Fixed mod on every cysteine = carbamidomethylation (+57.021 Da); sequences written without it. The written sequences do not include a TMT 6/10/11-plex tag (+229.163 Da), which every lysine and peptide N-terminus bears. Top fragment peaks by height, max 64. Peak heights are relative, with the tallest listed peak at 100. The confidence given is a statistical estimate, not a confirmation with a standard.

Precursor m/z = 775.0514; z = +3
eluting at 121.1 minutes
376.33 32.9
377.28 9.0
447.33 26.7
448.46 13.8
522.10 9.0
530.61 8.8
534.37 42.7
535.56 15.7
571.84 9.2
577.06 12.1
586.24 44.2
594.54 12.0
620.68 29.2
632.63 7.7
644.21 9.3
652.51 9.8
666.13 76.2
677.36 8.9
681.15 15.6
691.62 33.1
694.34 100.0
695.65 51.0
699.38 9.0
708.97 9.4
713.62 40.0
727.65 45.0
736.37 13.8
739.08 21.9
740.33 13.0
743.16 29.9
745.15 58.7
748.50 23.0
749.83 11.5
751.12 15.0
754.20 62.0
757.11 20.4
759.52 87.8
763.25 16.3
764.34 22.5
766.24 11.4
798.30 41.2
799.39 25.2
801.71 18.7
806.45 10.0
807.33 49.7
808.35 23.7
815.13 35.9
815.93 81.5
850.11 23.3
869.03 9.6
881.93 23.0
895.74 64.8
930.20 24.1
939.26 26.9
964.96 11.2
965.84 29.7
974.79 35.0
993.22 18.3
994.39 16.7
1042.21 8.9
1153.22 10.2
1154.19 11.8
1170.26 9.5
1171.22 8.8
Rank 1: SHTGDAPFQCWLCSAK (near certain, 99%)
Precursor error: +1.4 ppm
Matched intensity: 38%
Backbone bonds with an ion: 9 of 15
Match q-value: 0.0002
Residues the ladder does not order: S1-A6, P7-F8
Annotation:
mz,ion
376.33,y1
377.28,y1 isotope
447.33,y2
522.10,b8++
534.37,y3
535.56,y3 isotope
586.24,b9++
666.13,b10++
677.36,y4-NH3
694.34,y4
763.25,y10++
798.30,b6
799.39,b6 isotope
807.33,y5
808.35,y5 isotope
895.74,b13++
939.26,b14++
974.79,b15++

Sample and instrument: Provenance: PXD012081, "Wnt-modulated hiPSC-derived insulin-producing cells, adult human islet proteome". Organism of origin: Homo sapiens. The study tests whether modulating Wnt signalling (WNT3A, WNT4, WNT5A, WNT5B, WNT5A plus WNT5B, or the tankyrase inhibitor G007-LK) helps hiPSC-derived stage 7 insulin-producing cells mature toward adult human islets. Cells from three hiPSC lines at stages S6, S7 day 7, S7 day 14 and Wnt-modulated S7 cells, together with pooled adult human islets, were compared by TMT 11-plex global proteomics. Each LC-MS run is one basic-pH fraction of a multiplexed pool, so each run holds all conditions. Recorded for this sample: run type: fraction series; material: hiPSC-derived pancreatic endocrine cells and adult pancreatic islets (mixed in TMT pool); extract: basic pH reversed-phase peptide fraction. Enzyme: trypsin. For these measurements the instrument was Orbitrap Fusion and fragmentation was done by CID. The fragment scans are low resolution (about ±0.5 m/z).